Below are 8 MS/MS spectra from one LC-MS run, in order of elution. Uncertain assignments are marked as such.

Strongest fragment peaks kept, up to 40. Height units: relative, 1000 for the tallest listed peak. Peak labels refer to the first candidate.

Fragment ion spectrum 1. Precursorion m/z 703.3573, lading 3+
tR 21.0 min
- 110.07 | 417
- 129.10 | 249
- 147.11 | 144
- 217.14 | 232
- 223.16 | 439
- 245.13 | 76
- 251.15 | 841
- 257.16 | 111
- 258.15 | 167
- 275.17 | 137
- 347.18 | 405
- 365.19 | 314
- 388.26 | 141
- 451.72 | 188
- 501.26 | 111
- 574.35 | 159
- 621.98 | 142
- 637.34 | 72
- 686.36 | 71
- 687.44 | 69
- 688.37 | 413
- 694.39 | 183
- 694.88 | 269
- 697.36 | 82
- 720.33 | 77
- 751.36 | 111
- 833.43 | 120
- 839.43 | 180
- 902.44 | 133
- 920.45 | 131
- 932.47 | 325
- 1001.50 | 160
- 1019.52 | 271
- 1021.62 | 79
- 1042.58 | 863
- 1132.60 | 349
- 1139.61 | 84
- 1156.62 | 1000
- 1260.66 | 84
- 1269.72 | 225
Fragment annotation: y1-H2O = 129.10, y1 = 147.11, a2 = 217.14, b2 = 245.13, y2-H2O = 258.15, y4-NH3 = 501.26, y14+++ = 621.98, prec-H2O+++ = 697.36, y13++ = 839.43, y14++ = 932.47
Proposed peptide: MIWSKEETWDRKEIEK
Certainty: low
Likely interfering peptide: HLNPEEISVIQK (2+), giving b2 = 251.15, y2 = 275.17, b3 = 365.19, y3 = 388.26, y5 = 574.35, y6 = 687.44, b6 = 720.33, b8 = 920.45, b9 = 1019.52, y9 = 1042.58, b10 = 1132.60, y10 = 1156.62, b11 = 1260.66

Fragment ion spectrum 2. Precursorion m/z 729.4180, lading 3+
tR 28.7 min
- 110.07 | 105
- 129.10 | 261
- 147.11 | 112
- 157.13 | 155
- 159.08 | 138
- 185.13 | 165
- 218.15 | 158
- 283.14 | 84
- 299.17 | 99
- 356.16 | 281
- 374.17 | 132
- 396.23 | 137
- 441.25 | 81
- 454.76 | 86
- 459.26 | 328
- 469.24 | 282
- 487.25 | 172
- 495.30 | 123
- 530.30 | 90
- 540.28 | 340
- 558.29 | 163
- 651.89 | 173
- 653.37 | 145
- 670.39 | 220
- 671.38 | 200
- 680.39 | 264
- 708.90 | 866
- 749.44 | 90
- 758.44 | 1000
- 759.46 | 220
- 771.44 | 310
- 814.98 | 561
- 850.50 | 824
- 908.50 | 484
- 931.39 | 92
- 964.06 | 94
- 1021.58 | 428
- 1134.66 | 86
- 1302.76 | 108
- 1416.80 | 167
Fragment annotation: imm H = 110.07, y1-H2O = 129.10, y1 = 147.11, internal IA-CO = 157.13, b2 = 159.08, internal IA = 185.13, y2 = 218.15, internal GGPA = 283.14, internal GGIA = 299.17, b5-H2O = 356.16, b5 = 374.17, y10++ = 454.76, a6 = 459.26, b6-H2O = 469.24, b6 = 487.25, b7-H2O = 540.28, b7 = 558.29, y14++ = 651.89, b8-H2O = 653.37, y8 = 670.39, b8 = 671.38, y15++ = 680.39, y16++ = 708.90, y17-H2O++ = 749.44, y17++ = 758.44, y9 = 771.44, y18++ = 814.98, y19++ = 850.50, y10 = 908.50, y22++ = 964.06, y11 = 1021.58, y12 = 1134.66, y14 = 1302.76, y16 = 1416.80
Proposed peptide: TGTGGIAIVGGPAIIHTGGGPALAK
Certainty: very high
Bonds covered: 16 of 24
Protein match: Ornithine cyclodeaminase (MMP1218, Q6LXX7)

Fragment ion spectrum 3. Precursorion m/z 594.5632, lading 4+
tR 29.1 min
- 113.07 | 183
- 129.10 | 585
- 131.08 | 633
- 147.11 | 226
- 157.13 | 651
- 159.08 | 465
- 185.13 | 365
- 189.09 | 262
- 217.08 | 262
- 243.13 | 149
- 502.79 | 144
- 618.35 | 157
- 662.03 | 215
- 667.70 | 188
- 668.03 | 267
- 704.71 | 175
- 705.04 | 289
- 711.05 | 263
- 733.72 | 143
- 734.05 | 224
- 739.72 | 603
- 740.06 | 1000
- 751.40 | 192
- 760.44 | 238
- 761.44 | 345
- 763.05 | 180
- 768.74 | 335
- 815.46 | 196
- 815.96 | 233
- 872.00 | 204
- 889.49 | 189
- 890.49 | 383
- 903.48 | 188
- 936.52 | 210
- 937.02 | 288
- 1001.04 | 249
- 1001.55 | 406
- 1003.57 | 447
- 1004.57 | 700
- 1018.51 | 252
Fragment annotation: y1-H2O = 129.10, a2 = 131.08, y1 = 147.11, b2 = 159.08, y5 = 618.35, y17+++ = 667.70, y17+++ 13C = 668.03, y19+++ = 739.72, y19+++ 13C = 740.06, y20+++ = 768.74, y14++ = 815.46, y14++ 13C = 815.96, y15++ = 872.00, y8 = 903.48, y16++ = 936.52, y16++ 13C = 937.02, y17++ = 1001.04, y17++ 13C = 1001.55, y9 = 1018.51
Proposed peptide: ASSEEEIEKILKDGEVEDKVK
Certainty: very high
Bonds covered: 10 of 20
Protein match: CDC48 cell division cycle protein family member (MMP0176, Q6M0U2)

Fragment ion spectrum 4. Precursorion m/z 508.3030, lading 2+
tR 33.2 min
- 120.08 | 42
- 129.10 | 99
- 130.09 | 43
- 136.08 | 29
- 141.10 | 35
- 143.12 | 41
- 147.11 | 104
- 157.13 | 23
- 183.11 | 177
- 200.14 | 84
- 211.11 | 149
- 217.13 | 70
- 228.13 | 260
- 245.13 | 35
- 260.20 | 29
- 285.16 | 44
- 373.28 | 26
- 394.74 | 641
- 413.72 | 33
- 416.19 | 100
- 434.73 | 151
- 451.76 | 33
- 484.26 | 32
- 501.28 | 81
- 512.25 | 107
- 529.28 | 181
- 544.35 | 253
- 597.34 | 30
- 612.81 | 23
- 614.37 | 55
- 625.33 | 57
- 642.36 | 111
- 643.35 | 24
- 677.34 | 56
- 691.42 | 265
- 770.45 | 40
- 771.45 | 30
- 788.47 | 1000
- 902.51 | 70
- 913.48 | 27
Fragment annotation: imm F = 120.08, y1-H2O = 129.10, y1-NH3 = 130.09, y1 = 147.11, a2 = 200.14, b2-NH3 = 211.11, internal PF-CO = 217.13, b2 = 228.13, internal PF = 245.13, y2 = 260.20, internal GNL = 285.16, y3 = 373.28, y7++ = 394.74, internal NPFG = 416.19, y8++ = 451.76, a5 = 501.28, b5-NH3 = 512.25, b5 = 529.28, y5 = 544.35, internal PFGNLI = 642.36, y6 = 691.42, y7-NH3 = 771.45, y7 = 788.47, y8 = 902.51
Proposed peptide: INPFGNLIK
Certainty: very high
Bonds covered: 8 of 8
Protein match: Beta-lactamase-like:ATP/GTP-binding site motif A (P-loop) (MMP1381, Q6LXH0)

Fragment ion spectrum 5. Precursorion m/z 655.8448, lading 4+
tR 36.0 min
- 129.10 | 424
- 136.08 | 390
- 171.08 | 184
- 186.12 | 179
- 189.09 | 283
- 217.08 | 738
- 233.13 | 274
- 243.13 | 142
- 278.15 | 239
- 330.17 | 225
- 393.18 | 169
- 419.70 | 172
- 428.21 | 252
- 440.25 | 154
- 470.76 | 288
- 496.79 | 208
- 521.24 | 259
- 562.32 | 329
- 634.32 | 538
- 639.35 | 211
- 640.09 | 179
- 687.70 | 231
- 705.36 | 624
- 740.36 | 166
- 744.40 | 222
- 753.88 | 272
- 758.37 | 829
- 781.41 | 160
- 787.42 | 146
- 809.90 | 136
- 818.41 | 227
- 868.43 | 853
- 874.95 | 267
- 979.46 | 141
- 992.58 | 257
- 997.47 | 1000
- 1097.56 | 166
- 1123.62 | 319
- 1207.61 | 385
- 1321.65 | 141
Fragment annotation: a2 = 233.13, y17+++ = 687.70, y19+++ = 744.40, y20+++ = 787.42, b17-H2O++ = 979.46
Proposed peptide: M(ox)LEGIFDINHVFDEEGIKTLKR
Certainty: low
Likely interfering peptide: TDLEGKNPLEYALQDMK (3+), giving b2 = 217.08, y2 = 278.15, b3 = 330.17, y3 = 393.18, y4 = 521.24, y5 = 634.32, y6 = 705.36, b7 = 758.37, y7 = 868.43, y8 = 997.47, y10 = 1207.61, y11 = 1321.65

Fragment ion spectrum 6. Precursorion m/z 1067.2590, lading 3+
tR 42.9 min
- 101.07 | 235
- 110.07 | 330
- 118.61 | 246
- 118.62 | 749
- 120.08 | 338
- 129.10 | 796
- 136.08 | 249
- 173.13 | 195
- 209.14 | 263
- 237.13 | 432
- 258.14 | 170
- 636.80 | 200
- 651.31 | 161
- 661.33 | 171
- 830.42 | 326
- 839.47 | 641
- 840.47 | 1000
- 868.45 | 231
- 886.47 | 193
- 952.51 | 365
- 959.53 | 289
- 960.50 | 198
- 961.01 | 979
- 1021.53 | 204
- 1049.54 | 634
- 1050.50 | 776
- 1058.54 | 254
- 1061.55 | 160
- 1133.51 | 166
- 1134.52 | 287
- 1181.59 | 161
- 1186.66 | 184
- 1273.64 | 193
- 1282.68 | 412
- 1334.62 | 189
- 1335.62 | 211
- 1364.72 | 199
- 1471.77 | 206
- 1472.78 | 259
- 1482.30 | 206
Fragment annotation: imm Q = 101.07, imm H = 110.07, y1-H2O = 129.10, a2 = 209.14, b2 = 237.13, b6 = 651.31, y7 = 830.42, b16-H2O++ = 886.47, b17++ = 959.53, y11 = 1282.68, y26++ = 1482.30
Proposed peptide: HVGEDIIQVDLSKLLEKPIEIPEEQLSK
Certainty: very low
Other contenders: HVGEDLIQVDLSKLLEKPIEIPEEQLSK (very low)
Leucine and isoleucine cannot be told apart here.

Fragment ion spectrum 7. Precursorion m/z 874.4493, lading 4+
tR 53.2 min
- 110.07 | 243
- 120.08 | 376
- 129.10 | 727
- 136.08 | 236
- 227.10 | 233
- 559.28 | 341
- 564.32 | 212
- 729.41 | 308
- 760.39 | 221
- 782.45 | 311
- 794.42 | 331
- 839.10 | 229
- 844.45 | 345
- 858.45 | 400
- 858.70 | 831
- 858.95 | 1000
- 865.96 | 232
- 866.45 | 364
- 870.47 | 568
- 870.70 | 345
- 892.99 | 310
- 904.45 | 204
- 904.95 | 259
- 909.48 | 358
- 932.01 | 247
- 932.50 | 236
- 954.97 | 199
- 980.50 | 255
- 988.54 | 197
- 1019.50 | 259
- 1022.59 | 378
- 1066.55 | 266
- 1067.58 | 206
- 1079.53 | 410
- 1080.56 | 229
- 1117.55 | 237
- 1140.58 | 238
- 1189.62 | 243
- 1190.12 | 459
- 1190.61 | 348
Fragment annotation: imm H = 110.07, b2-NH3++ = 120.08, y1-H2O = 129.10, y11++ = 559.28, b9++ = 564.32, b12++ = 729.41, b19+++ = 760.39, b21+++ = 839.10, b14++ = 844.45, prec-CH4SO++++ = 858.45, prec-CH4SO++++ 13C = 858.70, prec-CH4SO++++ 13C2 = 858.95, b15++ = 892.99, y17++ = 904.45, y17++ 13C = 904.95, y18++ = 954.97, y10 = 980.50, y19++ = 1019.50, b18++ = 1066.55, y11 = 1117.55, b20++ = 1189.62, b20++ 13C = 1190.12
Proposed peptide: VRMEQIIKEMAKETPFAEFVHAMLM(ox)GGLGSK
Certainty: low
Other contenders: VRMEQIIKEMAKETPFAEFVHAM(ox)LMGGLGSK (very low)
Positional isomers that this scan does not fully resolve.
Protein match: Small ribosomal subunit protein eS1 (rps3ae, Q6LZG0)

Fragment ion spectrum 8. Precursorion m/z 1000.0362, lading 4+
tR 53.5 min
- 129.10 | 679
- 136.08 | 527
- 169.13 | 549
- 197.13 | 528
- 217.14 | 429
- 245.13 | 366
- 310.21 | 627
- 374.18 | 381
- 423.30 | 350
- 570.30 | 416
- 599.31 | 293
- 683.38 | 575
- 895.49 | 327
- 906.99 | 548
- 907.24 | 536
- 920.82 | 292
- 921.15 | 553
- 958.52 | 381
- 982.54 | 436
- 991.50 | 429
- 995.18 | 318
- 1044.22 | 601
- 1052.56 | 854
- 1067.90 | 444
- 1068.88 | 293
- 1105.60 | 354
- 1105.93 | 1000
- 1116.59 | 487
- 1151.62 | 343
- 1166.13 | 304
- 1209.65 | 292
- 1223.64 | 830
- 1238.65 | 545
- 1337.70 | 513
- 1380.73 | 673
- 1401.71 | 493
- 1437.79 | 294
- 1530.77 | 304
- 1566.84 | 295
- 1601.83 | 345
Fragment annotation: y1-H2O = 129.10, a2 = 217.14, b2 = 245.13, internal PVI = 310.21, b3 = 374.18, internal PVIL = 423.30, b5 = 570.30, b6 = 683.38, y18++ = 895.49, y27+++ = 920.82, y27+++ 13C = 921.15, y28+++ = 958.52, y31+++ = 1044.22, y32+++ = 1067.90, y33+++ = 1105.60, y33+++ 13C = 1105.93, y22++ = 1116.59, y23++ = 1166.13, y24++ = 1223.64, y27++ = 1380.73
Proposed peptide: LMEPVILAGEALSNIDVDIDVKGGGIVSQMDATRTALGK
Certainty: high
Bonds covered: 12 of 38
Protein match: Small ribosomal subunit protein uS9 (rps9, Q6LXM5)

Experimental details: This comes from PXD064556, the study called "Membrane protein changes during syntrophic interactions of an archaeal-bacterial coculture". Species listed for the study: Nitratidesulfovibrio vulgaris str. Hildenborough and Methanococcus maripaludis S2. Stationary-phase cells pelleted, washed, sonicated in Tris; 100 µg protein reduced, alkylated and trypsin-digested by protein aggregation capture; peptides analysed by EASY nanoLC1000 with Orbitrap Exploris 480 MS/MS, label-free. Sample details: treatment: monoculture; material: whole cells; medium: CCMA medium, anaerobic, 37 °C; time: stationary phase. Enzyme used for proteolysis: trypsin. These are HCD spectra acquired on Orbitrap Exploris 480.